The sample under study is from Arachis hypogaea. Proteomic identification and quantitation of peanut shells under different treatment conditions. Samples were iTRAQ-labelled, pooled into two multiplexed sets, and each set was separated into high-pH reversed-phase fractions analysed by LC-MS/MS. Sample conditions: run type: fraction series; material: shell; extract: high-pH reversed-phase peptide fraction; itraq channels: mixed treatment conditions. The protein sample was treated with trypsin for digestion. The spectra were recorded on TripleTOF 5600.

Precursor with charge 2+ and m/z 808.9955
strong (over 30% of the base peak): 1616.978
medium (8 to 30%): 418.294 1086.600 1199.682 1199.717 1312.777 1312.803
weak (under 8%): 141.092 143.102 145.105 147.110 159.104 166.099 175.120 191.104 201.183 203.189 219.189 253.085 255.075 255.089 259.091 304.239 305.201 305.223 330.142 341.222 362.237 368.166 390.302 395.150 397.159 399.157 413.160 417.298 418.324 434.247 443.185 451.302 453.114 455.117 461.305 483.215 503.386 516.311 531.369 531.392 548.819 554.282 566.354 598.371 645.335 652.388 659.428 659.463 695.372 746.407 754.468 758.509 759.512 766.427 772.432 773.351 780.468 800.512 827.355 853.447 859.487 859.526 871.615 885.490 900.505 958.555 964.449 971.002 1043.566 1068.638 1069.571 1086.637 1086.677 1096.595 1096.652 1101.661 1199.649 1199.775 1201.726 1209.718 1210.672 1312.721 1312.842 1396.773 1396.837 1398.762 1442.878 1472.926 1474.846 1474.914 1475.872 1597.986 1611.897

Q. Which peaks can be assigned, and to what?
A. y(1) +R 175.120 | y(4) +LVE 516.311 | y(6) +TE 746.407 | y(7) +L 859.487 | y(8) +V 958.555 | y(9) +Q 1086.600 | y(10) +I 1199.682 | b(1) +(+304.21)-L 418.294 | b(3) +IQ 659.428 | b(4) +V 758.509 | b(7) +LTE 1101.661 | b(10) +LVE 1442.878 | y(9)-NH3 1069.571 | a(1) 390.302 | a(2) 503.386 | prec 1616.978

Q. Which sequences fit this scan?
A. (+304.21)-LIQVLTELVER
ID confidence: almost certain, 99%
Alternative assignments: n/a

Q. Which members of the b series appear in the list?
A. b1, b3, b4, b7 and b10.

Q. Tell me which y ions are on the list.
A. y1, y4, y6, y7, y8, y9 and y10.

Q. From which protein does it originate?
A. Tryptophan--tRNA ligase, cytoplasmic (Ahy_B09g095196, A0A444XDK3), residues 375 to 385 (not unique: other genes encoding it, 1).

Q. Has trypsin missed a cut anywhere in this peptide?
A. None.